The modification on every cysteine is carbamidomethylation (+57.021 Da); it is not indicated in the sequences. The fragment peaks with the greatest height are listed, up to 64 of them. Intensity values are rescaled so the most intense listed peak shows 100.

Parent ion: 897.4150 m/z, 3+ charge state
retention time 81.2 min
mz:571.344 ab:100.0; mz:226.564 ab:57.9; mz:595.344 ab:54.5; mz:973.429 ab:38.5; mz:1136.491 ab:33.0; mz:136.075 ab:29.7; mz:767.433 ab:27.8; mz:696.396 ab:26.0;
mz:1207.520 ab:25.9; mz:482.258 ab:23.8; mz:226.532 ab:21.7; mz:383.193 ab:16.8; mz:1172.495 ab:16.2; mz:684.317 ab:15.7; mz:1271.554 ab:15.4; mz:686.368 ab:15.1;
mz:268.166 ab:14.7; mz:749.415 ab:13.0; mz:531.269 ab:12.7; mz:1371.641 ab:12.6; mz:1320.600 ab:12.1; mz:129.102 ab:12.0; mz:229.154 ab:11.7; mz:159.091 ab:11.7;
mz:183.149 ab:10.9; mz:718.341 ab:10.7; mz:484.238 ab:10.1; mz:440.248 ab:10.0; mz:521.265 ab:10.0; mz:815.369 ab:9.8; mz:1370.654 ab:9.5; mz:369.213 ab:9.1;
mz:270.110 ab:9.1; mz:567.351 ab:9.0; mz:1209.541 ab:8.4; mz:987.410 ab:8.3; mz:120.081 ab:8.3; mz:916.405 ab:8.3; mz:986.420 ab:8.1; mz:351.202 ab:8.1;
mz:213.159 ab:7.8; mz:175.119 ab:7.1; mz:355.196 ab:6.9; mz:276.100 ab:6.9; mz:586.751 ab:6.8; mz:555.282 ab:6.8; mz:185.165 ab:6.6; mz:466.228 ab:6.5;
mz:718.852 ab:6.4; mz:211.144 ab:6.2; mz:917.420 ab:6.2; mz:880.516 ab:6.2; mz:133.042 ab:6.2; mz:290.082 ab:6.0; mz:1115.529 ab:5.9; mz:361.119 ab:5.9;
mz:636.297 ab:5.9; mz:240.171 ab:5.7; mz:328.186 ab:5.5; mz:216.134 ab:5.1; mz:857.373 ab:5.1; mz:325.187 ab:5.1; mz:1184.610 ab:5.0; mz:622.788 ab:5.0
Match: WSKYEYEEGVVIAYGTMYGSTEK (high)
Theoretical neutral mass: 2689.2258 Da | Share of listed intensity explained: 29% | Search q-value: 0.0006 | From protein: FprA family A-type flavoprotein (CBS1_09745, A0ABX5QU41) | Residues: 243-265 | Residues whose order the peaks leave open: W1-Y6, E8-G9, G19-K23
Peaks accounted for:
129.102	y1-H2O
136.075	imm(Y)
159.091	imm(W)
521.265	y5
586.751	b9++
684.317	y6
815.369	y7
857.373	b6
916.405	y8
917.420	y17++
973.429	y9
986.420	b7
1136.491	y10
1172.495	b9
1207.520	y11
1271.554	b10
1320.600	y12

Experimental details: Organism: Fervidobacterium changbaicum. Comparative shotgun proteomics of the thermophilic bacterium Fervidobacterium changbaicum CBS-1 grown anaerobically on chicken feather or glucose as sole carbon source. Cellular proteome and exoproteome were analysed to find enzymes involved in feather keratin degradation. Conditions of this sample: strain: CBS-1; genome: CP026721. Digestion protease: trypsin. Acquired on Orbitrap Exploris 480.